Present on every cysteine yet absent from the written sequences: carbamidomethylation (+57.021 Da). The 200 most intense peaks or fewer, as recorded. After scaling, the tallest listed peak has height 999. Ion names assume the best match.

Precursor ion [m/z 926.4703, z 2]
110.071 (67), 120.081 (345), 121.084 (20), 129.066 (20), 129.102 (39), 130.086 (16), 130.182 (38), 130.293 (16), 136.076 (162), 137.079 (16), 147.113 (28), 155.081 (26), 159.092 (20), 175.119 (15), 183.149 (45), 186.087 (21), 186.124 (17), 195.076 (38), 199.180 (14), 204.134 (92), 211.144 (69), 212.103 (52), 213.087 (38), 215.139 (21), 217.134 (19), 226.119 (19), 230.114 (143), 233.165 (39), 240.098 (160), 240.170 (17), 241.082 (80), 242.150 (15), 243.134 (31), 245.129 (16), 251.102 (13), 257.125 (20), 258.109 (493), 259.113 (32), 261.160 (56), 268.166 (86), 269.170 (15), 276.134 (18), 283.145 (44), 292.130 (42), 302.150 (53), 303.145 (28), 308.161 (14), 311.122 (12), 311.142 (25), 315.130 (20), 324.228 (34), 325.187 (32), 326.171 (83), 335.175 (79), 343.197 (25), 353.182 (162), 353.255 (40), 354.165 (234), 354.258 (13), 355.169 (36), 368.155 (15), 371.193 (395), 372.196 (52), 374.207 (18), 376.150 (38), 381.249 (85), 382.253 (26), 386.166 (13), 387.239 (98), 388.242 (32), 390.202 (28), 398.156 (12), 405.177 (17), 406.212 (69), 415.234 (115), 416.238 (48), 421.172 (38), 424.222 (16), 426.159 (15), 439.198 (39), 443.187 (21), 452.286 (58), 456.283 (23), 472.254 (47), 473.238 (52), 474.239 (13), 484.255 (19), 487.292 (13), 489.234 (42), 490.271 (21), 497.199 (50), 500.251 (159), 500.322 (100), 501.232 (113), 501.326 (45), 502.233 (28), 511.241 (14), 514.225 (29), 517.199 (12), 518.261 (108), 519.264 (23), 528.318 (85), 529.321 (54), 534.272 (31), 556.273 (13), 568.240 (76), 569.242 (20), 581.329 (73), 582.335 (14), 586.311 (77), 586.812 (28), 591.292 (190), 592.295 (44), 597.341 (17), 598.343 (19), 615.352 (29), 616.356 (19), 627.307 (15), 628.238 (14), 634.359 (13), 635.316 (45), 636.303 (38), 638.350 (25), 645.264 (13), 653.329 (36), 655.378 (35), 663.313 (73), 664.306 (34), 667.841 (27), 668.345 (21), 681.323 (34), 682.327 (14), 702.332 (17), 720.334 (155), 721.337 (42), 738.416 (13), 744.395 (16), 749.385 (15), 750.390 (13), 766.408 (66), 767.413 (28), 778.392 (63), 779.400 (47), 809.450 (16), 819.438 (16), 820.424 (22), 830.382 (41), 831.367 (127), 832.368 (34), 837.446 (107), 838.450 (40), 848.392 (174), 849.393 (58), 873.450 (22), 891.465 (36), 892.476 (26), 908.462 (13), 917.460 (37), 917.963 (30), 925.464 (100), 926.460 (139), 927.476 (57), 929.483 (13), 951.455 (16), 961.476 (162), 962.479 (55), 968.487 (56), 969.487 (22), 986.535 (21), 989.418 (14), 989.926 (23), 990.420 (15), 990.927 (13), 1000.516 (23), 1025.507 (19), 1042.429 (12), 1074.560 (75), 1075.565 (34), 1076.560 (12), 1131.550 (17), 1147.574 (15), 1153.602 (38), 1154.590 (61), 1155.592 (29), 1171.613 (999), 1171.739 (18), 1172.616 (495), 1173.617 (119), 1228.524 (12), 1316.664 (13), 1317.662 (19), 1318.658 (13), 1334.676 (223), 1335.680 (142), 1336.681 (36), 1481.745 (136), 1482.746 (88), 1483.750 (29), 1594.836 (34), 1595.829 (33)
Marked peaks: y(1) +K 147.11, y(2) +G 204.13, y(3) +M 335.18, y(4) +A 406.21, y(5) +Q 534.27, y(6) +G 591.29, y(7) +E 720.33, y(8) +Q 848.39, y(9) +I 961.48, y(10) +L 1074.56, y(11) +P 1171.61, y(11)(2+) 586.31, y(12) +Y 1334.68, y(12)(2+) 667.84, y(13) +F 1481.75, y(14) +I 1594.84, b(2) +QE 258.11, b(3) +I 371.19, b(4) +F 518.26, b(5) +Y 681.32, b(7) +PL 891.47, y(1)-18 129.10, y(1)-17 130.09, y(2)-18 186.12, y(8)-18 830.38, y(8)-17 831.37, y(11)-18 1153.60, y(11)-17 1154.59, y(12)-18 1316.66, b(2)-18 240.10, b(2)-17 241.08, b(3)-18 353.18, b(3)-17 354.17, b(4)-18 500.25, b(4)-17 501.23, b(5)-18 663.31, b(7)-18 873.45, b(8)-18 986.54, a(2) 230.11, a(3) 343.20, a(5) 653.33, prec-18(2+) 917.46, PL-28 internal 183.15, GQ internal 186.09, PL internal 211.14, EI-28 internal 215.14, IF-28 internal 233.17, IQ internal 242.15, EI internal 243.13, GQA internal 257.13, IF internal 261.16, QEG internal 315.13, PLI internal 324.23, YPL internal 374.21, EGQA internal 386.17, EIF internal 390.20, IFY internal 424.22, QEGQ internal 443.19, PLIQ internal 452.29, YPLI internal 487.29, PLIQE internal 581.33, PLIQEG internal 638.35, F immonium 120.08, Y immonium 136.08, F immonium 13C 121.08, Y immonium 13C 137.08, b(2) 13C 259.11, b(3)-17 13C 355.17, b(3) 13C 372.20, b(4)-17 13C 502.23, b(4) 13C 519.26, PLIQE internal 13C 582.34, y(11)(2+) 13C 586.81, y(6) 13C 592.30, y(12)(2+) 13C 668.35, b(5) 13C 682.33, y(7) 13C 721.34, y(8)-17 13C 832.37, y(8) 13C 849.39, b(7) 13C 892.48, prec-18(2+) 13C 917.96, y(9) 13C 962.48, y(10) 13C 1075.57, y(10) 13C2 1076.56, y(11)-17 13C 1155.59, y(11) 13C 1172.62, y(11) 13C2 1173.62, y(12)-18 13C 1317.66, y(12)-18 13C2 1318.66, y(12) 13C 1335.68, y(12) 13C2 1336.68, y(13) 13C 1482.75, y(13) 13C2 1483.75, y(14) 13C 1595.83
Suggested sequence: QEIFYPLIQEGQAMGK
Confidence in the match: almost certain
Modifications: none
Formula: C84H130N20O25S
Calculated mass: 1850.9237 Da
Share of listed intensity explained: 69%
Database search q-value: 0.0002
Measured neutral mass: 1850.926 Da

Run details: Enzymatic digestion was performed using trypsin. Which instrument and fragmentation? Orbitrap Exploris 480 and HCD.